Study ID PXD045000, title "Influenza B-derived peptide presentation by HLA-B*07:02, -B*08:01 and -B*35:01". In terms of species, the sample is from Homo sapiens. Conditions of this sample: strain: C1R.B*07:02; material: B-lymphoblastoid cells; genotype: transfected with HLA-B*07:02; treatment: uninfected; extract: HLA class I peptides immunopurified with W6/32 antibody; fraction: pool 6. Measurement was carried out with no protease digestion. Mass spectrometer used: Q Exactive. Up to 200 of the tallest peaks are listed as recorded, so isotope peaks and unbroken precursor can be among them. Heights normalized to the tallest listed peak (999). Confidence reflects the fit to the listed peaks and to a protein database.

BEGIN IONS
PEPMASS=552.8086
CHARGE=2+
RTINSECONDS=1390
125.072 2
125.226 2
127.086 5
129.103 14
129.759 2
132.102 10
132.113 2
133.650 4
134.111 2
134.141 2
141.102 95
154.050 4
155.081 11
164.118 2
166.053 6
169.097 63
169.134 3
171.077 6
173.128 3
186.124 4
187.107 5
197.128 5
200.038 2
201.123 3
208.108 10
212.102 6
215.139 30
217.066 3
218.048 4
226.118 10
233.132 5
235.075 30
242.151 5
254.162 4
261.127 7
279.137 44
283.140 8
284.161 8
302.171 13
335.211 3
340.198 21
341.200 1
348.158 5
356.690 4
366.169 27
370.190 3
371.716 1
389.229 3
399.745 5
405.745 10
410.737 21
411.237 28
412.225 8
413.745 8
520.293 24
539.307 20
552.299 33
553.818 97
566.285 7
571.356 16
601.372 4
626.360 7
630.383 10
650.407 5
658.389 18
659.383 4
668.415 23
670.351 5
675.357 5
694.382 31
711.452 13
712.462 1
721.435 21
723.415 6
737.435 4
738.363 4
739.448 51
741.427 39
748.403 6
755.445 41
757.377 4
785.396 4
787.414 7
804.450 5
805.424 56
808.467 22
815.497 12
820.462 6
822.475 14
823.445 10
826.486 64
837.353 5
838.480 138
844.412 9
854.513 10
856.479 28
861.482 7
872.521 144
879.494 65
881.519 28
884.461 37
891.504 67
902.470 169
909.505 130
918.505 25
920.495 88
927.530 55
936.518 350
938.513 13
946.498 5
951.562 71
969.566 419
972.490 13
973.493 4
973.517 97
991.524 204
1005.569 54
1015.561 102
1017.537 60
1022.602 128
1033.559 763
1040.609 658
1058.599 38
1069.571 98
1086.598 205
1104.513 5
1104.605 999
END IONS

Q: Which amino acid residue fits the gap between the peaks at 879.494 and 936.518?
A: The match is glycine (G): gap 57.024, residue mass 57.021.

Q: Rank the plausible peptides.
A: APGGKKSLSM[Oxidation]L
Assignment confidence: 0.99

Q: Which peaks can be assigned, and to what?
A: 132.102 -> y1, 141.102 -> a2, 169.097 -> b2, 208.108 -> b3-H2O, 212.102 -> int. PGG, 215.139 -> y2-CH4SO, 226.118 -> b3, 261.127 -> y2-H2O, 279.137 -> y2, 283.140 -> b4, 302.171 -> y3-CH4SO, 340.198 -> int. PGGK, 341.200 -> int. PGGK iso1, 348.158 -> y3-H2O, 366.169 -> y3, 411.237 -> b5, 413.745 -> b9 2+, 566.285 -> y5, 626.360 -> b7, 630.383 -> y6-CH4SO, 694.382 -> y6, 711.452 -> a8, 712.462 -> a8 iso1, 721.435 -> b8-H2O, 739.448 -> b8, 808.467 -> b9-H2O, 815.497 -> y8-CH4SO, 822.475 -> y7, 826.486 -> b9, 861.482 -> y8-H2O, 872.521 -> y9-CH4SO, 879.494 -> y8, 918.505 -> y9-H2O, 936.518 -> y9, 969.566 -> y10-CH4SO, 973.517 -> b10, 1015.561 -> y10-H2O, 1033.559 -> y10, 1104.605 -> prec

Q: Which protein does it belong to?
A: Genetic suppressor element 1 (GSE1, Q14687), residues 979 to 989.